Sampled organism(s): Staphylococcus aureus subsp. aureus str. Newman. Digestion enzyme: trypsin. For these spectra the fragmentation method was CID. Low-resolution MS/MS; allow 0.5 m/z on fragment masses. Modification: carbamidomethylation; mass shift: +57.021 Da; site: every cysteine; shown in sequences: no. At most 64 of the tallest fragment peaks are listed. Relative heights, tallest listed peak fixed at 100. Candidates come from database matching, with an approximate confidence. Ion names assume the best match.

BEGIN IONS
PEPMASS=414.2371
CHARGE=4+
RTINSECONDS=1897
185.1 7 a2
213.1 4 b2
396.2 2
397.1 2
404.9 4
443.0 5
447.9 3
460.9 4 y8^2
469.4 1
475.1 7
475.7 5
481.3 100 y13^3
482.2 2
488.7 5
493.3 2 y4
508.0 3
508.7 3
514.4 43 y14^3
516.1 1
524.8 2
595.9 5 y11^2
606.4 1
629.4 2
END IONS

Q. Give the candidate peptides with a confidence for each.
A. LVDK[Label:13C(6)15N(2)]AAQSNLIHSNK[Label:13C(6)15N(2)] (confidence 99%)

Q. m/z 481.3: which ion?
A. That peak, m/z 481.3, is y13^3: the last 13 residues (DKAAQSNLIHSNK), charge 3+.

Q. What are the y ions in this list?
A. y4, y8, y11, y13 and y14.

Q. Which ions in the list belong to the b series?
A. b2.